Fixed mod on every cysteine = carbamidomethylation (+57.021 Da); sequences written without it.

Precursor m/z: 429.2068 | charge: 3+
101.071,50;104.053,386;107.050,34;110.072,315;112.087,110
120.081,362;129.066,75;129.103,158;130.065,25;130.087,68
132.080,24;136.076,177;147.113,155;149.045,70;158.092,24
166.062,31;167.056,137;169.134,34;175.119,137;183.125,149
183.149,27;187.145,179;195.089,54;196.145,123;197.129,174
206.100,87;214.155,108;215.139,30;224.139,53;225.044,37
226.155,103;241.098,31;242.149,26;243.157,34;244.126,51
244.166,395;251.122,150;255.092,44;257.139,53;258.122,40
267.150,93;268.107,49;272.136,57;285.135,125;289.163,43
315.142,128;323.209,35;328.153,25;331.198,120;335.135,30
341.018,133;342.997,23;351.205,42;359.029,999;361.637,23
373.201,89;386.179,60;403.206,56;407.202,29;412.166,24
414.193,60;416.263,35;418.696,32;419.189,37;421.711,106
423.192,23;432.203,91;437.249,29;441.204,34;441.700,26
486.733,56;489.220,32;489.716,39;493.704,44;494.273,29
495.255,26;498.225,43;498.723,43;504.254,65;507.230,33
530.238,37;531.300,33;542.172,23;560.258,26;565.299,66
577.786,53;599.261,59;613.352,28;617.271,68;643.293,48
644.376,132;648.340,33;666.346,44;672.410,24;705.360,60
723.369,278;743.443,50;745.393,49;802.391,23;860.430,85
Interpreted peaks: y(2) 244.166, M immonium 104.053, F immonium 120.081, H immonium 110.072, y(7) 723.369, Y immonium 136.076, y(1)-H2O 129.103, y(1) 147.113, a(2) 251.122, y(3) 331.198, y(8)-H2O++ 421.711, y(2)-H2O 226.155, int FFH 432.203, y(8) 860.430, y(1)-NH3 130.087, y(5) 565.299, y(9)++ 504.254, y(7)-H2O 705.360, y(10)++ 577.786, y(6) 666.346, y(6)-H2O 648.340
Ranked matches:
1. MFFHGTAYSPK (99%)
Modified residues: none
Precursor mass error: +1.9 ppm
Matched intensity: 38%
Cleavages seen: 9 of 10
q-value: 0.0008
Protein match: Glycosyl hydrolase, family 2 (PBR_2074, D8DY38)
Residues: 439-449
Neutral mass: 1284.599 Da
Residues whose order the peaks leave open: A7-Y8

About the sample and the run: The sample is from Segatella baroniae B14. The sample: strain: B14; material: cells; medium: M2-B. Digested with trypsin. Spectra from Q Exactive HF, fragmentation method HCD.